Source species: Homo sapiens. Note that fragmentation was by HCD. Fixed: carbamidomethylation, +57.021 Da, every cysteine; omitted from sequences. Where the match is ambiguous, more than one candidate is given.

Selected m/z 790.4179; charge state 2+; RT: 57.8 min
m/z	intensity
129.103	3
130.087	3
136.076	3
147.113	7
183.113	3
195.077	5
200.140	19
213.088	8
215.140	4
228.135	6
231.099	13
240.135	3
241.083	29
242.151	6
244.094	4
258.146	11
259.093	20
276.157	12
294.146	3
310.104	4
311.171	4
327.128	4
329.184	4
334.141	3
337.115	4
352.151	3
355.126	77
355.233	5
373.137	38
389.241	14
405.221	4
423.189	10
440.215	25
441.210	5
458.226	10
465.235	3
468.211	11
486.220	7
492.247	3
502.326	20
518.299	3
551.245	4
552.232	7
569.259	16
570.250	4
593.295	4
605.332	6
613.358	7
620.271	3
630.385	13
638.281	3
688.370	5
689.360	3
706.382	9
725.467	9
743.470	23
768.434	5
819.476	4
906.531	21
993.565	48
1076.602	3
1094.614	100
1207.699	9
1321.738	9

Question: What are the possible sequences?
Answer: EENITSYLQLIEK (0.99)

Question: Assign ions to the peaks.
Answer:
- y1, 147.113
- y2, 276.157
- y3, 389.241
- y4, 502.326
- y5, 630.385
- y6, 743.470
- y7, 906.531
- y8, 993.565
- y9, 1094.614
- y10, 1207.699
- y11, 1321.738
- b2, 259.093
- b3, 373.137
- b4, 486.220
- y1-H2O, 129.103
- y1-NH3, 130.087
- y2-H2O, 258.146
- y5-NH3, 613.358
- y9-H2O, 1076.602
- b2-H2O, 241.083
- b3-H2O, 355.126
- b4-H2O, 468.211
- b5-H2O, 569.259
- a2, 231.099
- a4, 458.226
- int NI-CO, 200.140
- int IT, 215.140
- int NI, 228.135
- int LQ, 242.151
- int EN, 244.094
- int NIT-H2O, 311.171
- int NIT, 329.184
- int TSY-H2O, 334.141
- int TSY, 352.151
- int LQL, 355.233
- int ITSY, 465.235
- int SYLQ, 492.247
- int YLQL, 518.299
- imm. Y, 136.076

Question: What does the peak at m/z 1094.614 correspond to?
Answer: Ion y9 is the peak at m/z 1094.614: the last 9 residues (TSYLQLIEK), charge 1+.